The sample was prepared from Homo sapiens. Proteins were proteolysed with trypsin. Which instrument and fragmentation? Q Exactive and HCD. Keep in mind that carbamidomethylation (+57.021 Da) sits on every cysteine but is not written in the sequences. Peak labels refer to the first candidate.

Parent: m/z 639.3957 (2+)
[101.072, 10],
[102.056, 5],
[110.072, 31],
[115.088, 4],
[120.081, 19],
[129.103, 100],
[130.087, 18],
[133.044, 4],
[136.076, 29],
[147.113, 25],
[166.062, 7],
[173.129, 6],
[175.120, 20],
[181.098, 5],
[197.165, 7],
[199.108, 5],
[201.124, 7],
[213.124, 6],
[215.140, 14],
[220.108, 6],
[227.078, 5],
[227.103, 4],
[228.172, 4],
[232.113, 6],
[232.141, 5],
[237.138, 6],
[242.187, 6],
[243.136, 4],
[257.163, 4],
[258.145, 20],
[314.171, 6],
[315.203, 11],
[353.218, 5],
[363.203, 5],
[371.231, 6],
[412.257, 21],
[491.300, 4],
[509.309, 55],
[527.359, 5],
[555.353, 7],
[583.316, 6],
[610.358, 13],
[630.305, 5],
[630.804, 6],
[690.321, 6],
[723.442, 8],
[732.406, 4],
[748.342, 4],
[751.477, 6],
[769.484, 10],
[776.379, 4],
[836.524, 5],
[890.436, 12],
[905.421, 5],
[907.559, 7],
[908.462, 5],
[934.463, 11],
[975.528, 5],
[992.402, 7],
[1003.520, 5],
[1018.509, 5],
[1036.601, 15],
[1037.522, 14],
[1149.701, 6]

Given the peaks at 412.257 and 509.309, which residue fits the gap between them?
A residue mass of 97.053, that of proline (P), matches the observed gap of 97.052.

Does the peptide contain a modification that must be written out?
No reportable modification.

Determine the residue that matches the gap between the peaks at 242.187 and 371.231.
They sit 129.044 apart, and that matches glutamate (E) (residue mass 129.043).

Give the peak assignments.
- 147.113: y1
- 315.203: y3
- 412.257: y4
- 509.309: y5
- 610.358: y6
- 723.442: y7
- 836.524: y8
- 907.559: y9
- 1036.601: y10
- 1149.701: y11
- 242.187: b2
- 371.231: b3
- 555.353: b5
- 769.484: b7
- 129.103: y1-H2O
- 130.087: y1-NH3
- 201.124: y2-NH3
- 353.218: b3-H2O
- 751.477: b7-H2O
- 527.359: a5
- 314.171: LEA internal
- 363.203: PPPA internal
- 102.056: E immonium

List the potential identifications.
#1 KLEAIITPPPAK [very strong]